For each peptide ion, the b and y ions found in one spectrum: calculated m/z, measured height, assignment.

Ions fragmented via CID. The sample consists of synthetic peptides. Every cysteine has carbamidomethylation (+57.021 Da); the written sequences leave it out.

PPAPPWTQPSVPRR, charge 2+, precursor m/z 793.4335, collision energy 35
266.1499 | 8 (b3)
331.2201 | 4 (y2)
363.2027 | 6 (b4)
420.2459 | 1 (y7^2)
428.2728 | 10 (y3)
460.2554 | 3 (b5)
527.3412 | 4 (y4)
563.8094 | 8 (y9^2)
614.3733 | 8 (y5)
646.3348 | 18 (b6)
660.8622 | 100 (y11^2)
696.3807 | 89 (y12^2)
706.3777 | 30 (b13^2)
711.4260 | 27 (y6)
744.9072 | 54 (y13^2)
747.3824 | 35 (b7)
839.4846 | 6 (y7)
875.4410 | 13 (b8)
940.5323 | 8 (y8)
972.4938 | 5 (b9)
1059.5258 | 5 (b10)
1126.6116 | 8 (y9)
1158.5942 | 9 (b11)
1223.6643 | 5 (y10)
1255.6470 | 3 (b12)
1320.7172 | 10 (y11)
1391.7543 | 2 (y12)
1411.7480 | 71 (b13)

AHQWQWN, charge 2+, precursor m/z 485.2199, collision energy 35
209.1033 | 4 (b2)
262.1242 | 1 (b4^2)
319.1401 | 69 (y2)
326.1535 | 1 (b5^2)
337.1619 | 6 (b3)
419.1932 | 16 (b6^2)
447.1987 | 11 (y3)
449.7014 | 1 (y6^2)
523.2412 | 15 (b4)
633.2780 | 5 (y4)
651.2997 | 100 (b5)
761.3365 | 4 (y5)
837.3791 | 84 (b6)
898.3954 | 1 (y6)

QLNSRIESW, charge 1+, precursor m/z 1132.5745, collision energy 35
356.1928 | 1 (b3)
421.1718 | 1 (y3)
443.2249 | 1 (b4)
534.2559 | 1 (y4)
599.3260 | 25 (b5)
690.3569 | 4 (y5)
712.4100 | 7 (b6)
777.3890 | 13 (y6)
841.4526 | 100 (b7)
891.4319 | 11 (y7)
928.4847 | 49 (b8)
1004.5160 | 5 (y8)

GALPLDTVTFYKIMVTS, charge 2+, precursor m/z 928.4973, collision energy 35
306.1660 | 2 (y3)
339.2027 | 1 (b4)
437.2065 | 4 (y4)
452.2867 | 5 (b5)
545.2861 | 4 (y9^2)
550.2905 | 5 (y5)
567.3137 | 7 (b6)
645.3441 | 7 (y11^2)
668.3614 | 16 (b7)
678.3855 | 36 (y6)
710.3978 | 33 (b13^2)
759.3997 | 12 (y13^2)
767.4298 | 29 (b8)
775.9180 | 23 (b14^2)
807.9260 | 74 (y14^2)
825.4522 | 100 (b15^2)
841.4488 | 48 (y7)
864.4681 | 25 (y15^2)
868.4775 | 22 (b9)
875.9760 | 71 (b16^2)
899.9866 | 26 (y16^2)
988.5172 | 17 (y8)
1015.5459 | 15 (b10)
1089.5649 | 38 (y9)
1178.6093 | 33 (b11)
1188.6333 | 10 (y10)
1289.6810 | 11 (y11)
1306.7042 | 13 (b12)
1404.7079 | 5 (y12)
1419.7882 | 21 (b13)
1517.7920 | 2 (y13)
1550.8287 | 21 (b14)
1614.8447 | 9 (y14)
1649.8971 | 15 (b15)
1727.9288 | 1 (y15)

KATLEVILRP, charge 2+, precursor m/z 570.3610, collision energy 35
200.1394 | 3 (b2)
272.1605 | 4 (b5^2)
272.1717 | 4 (y2)
299.2078 | 1 (y5^2)
301.1870 | 1 (b3)
321.6947 | 1 (b6^2)
378.2367 | 1 (b7^2)
385.2558 | 6 (y3)
414.2711 | 3 (b4)
420.2711 | 1 (y7^2)
498.3398 | 15 (y4)
506.3135 | 3 (y9^2)
512.8293 | 100 (b9^2)
543.3137 | 7 (b5)
597.4083 | 15 (y5)
642.3821 | 4 (b6)
726.4509 | 20 (y6)
755.4662 | 5 (b7)
839.5349 | 10 (y7)
868.5502 | 4 (b8)
940.5826 | 19 (y8)
1011.6197 | 21 (y9)
1024.6514 | 5 (b9)

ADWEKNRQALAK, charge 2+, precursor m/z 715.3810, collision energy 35
218.1499 | 2 (y2)
331.2340 | 2 (y3)
373.1506 | 4 (b3)
400.7405 | 1 (y7^2)
402.2711 | 2 (y4)
464.7880 | 5 (y8^2)
502.1932 | 3 (b4)
529.3093 | 3 (y9^2)
530.3297 | 2 (y5)
550.2676 | 5 (b9^2)
606.8096 | 10 (b10^2)
622.3489 | 100 (y10^2)
642.3282 | 17 (b11^2)
679.8624 | 2 (y11^2)
686.4308 | 3 (y6)
744.3311 | 1 (b6)
800.4737 | 5 (y7)
900.4323 | 3 (b7)
928.5687 | 6 (y8)
1028.4908 | 1 (b8)
1057.6113 | 2 (y9)
1099.5280 | 2 (b9)
1212.6119 | 5 (b10)
1283.6492 | 1 (b11)

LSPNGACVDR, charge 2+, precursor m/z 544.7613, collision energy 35
175.1190 | 1 (y1)
201.1234 | 1 (b2)
290.1459 | 1 (y2)
298.1761 | 1 (b3)
310.6447 | 1 (y5^2)
339.1554 | 1 (y6^2)
389.2143 | 1 (y3)
396.1769 | 1 (y7^2)
412.2191 | 1 (b4)
444.7032 | 100 (y8^2)
469.2405 | 1 (b5)
488.2193 | 3 (y9^2)
540.2776 | 1 (b6)
549.2449 | 1 (y4)
620.2820 | 1 (y5)
677.3035 | 1 (y6)
700.3083 | 1 (b7)
791.3464 | 1 (y7)
799.3767 | 1 (b8)
888.3992 | 5 (y8)
914.4036 | 1 (b9)
975.4313 | 1 (y9)

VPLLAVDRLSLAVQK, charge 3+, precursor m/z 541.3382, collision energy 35
197.1284 | 4 (b2)
223.1421 | 1 (y4^2)
275.1714 | 1 (y2)
279.6841 | 1 (y5^2)
310.2125 | 3 (b3)
323.2001 | 1 (y6^2)
374.2398 | 1 (y3)
379.7422 | 1 (y7^2)
423.2966 | 7 (b4)
432.7687 | 2 (b8^2)
445.2769 | 2 (y4)
457.7927 | 3 (y8^2)
489.3108 | 3 (b9^2)
494.3337 | 3 (b5)
515.3062 | 4 (y9^2)
532.8268 | 3 (b10^2)
558.3610 | 2 (y5)
564.8404 | 13 (y10^2)
589.3688 | 1 (b11^2)
593.4021 | 1 (b6)
600.3589 | 59 (y11^2)
624.8873 | 4 (b12^2)
645.3930 | 3 (y6)
656.9010 | 38 (y12^2)
674.4216 | 2 (b13^2)
708.4291 | 1 (b7)
713.4431 | 100 (y13^2)
738.4509 | 2 (b14^2)
758.4771 | 1 (y7)
761.9694 | 53 (y14^2)
864.5302 | 1 (b8)
914.5782 | 1 (y8)
977.6143 | 1 (b9)
1029.6051 | 1 (y9)
1064.6462 | 1 (b10)
1177.7303 | 1 (b11)
1199.7107 | 1 (y11)
1248.7675 | 1 (b12)
1312.7947 | 1 (y12)
1347.8358 | 1 (b13)

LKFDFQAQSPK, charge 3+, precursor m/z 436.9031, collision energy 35
147.1128 | 1 (y1)
166.1024 | 1 (y3^2)
195.1310 | 1 (b3^2)
230.1317 | 2 (y4^2)
242.1863 | 13 (b2)
244.1656 | 4 (y2)
252.6445 | 2 (b4^2)
265.6503 | 7 (y5^2)
326.1787 | 16 (b5^2)
329.6796 | 12 (y6^2)
331.1976 | 16 (y3)
389.2547 | 2 (b3)
390.2080 | 80 (b6^2)
403.2138 | 10 (y7^2)
425.7265 | 43 (b7^2)
459.2562 | 31 (y4)
489.7558 | 5 (b8^2)
504.2816 | 10 (b4)
530.2933 | 100 (y5)
533.2719 | 3 (b9^2)
534.2615 | 22 (y9^2)
581.7982 | 1 (b10^2)
598.3090 | 10 (y10^2)
651.3501 | 17 (b5)
658.3519 | 10 (y6)
779.4086 | 5 (b6)
805.4203 | 1 (y7)
850.4457 | 2 (b7)
920.4472 | 1 (y8)
978.5043 | 1 (b8)
1065.5364 | 1 (b9)
1067.5156 | 1 (y9)